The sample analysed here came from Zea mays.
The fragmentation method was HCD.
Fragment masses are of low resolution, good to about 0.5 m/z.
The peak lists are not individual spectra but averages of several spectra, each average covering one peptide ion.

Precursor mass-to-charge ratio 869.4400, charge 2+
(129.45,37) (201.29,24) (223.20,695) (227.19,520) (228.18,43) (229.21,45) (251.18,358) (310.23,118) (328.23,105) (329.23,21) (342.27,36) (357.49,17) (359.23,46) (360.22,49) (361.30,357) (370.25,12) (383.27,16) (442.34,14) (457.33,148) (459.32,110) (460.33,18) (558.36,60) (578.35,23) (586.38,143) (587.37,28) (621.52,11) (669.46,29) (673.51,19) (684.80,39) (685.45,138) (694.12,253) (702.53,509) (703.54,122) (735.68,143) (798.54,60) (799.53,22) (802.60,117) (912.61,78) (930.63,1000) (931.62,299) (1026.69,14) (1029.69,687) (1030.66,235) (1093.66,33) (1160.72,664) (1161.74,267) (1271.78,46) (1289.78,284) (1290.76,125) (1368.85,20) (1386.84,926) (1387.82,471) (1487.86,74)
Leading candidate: SYTPEMVEVLIDSVR
Confidence in the match: 99%
Not ruled out: none
Mods: none
Chemical formula: C76H124N18O26S
Theoretical neutral mass: 1736.8655 Da
Intensity explained: 81%
Bond coverage: 8 of 14
Peak assignments: 223.20 = a2 | 251.18 = b2 | 361.30 = y3 | 459.32 = y4-NH3 | 460.33 = y4-NH3 M+1 | 578.35 = b5 | 685.45 = y6-NH3 | 694.12 = y12++ | 702.53 = y6 | 703.54 = y6 M+1 | 735.68 = y13-H2O++ | 912.61 = y8-H2O | 930.63 = y8 | 931.62 = y8 M+1 | 1029.69 = y9 | 1030.66 = y9 M+1 | 1160.72 = y10 | 1161.74 = y10 M+1 | 1271.78 = y11-H2O | 1289.78 = y11 | 1290.76 = y11 M+1 | 1368.85 = y12-H2O | 1386.84 = y12 | 1387.82 = y12 M+1 | 1487.86 = y13